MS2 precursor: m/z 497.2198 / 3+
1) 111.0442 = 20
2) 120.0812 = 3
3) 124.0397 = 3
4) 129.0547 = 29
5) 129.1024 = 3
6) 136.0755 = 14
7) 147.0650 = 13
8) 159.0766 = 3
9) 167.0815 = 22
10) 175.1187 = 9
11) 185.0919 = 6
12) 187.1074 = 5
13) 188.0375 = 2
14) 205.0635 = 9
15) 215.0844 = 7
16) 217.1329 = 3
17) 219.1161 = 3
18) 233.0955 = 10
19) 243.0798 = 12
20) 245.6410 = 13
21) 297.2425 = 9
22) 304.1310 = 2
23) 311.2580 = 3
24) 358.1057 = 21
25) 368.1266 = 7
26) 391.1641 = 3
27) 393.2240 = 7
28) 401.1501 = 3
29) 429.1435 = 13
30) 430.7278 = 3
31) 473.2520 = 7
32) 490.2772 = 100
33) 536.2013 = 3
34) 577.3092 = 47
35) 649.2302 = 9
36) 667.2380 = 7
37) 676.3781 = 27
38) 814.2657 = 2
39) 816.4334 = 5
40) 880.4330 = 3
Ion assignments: 490.2772 is y4, 577.3092 is y5, 676.3781 is y6, 167.0815 is SP-H2O internal, 358.1057 is b3-H2O, 136.0755 is Imm-Y, 245.6410 is y4++, 429.1435 is b4-H2O, 243.0798 is b2-H2O, 233.0955 is a2, 205.0635 is GM(ox) internal, 175.1187 is y1, 649.2302 is b6-H2O, 368.1266 is YGM(ox) internal, 473.2520 is y4-NH3, 667.2380 is b6, 393.2240 is y3, 185.0919 is SP internal, 187.1074 is VS internal, 816.4334 is y8-CH4SO, 391.1641 is GM(ox)VS internal, 880.4330 is y8, 120.0812 is Imm-F, 304.1310 is GM(ox)V internal, 814.2657 is b7
Ranked matches:
- EMDAYGM(ox)VSPFAR 99%
Modifications: oxidation on M7 | Chemical formula: C64H96N16O21S2 | Theoretical neutral mass: 1488.6377 Da | Mass error: -0.1 ppm | Share of listed intensity explained: 77% | Bonds covered: 7 of 12 | Protein's organism: Homo sapiens | Precursor neutral mass: 1488.638 Da

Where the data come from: The biological material was derived from Homo sapiens. Enzyme used for proteolysis: trypsin. Fragmentation method: HCD.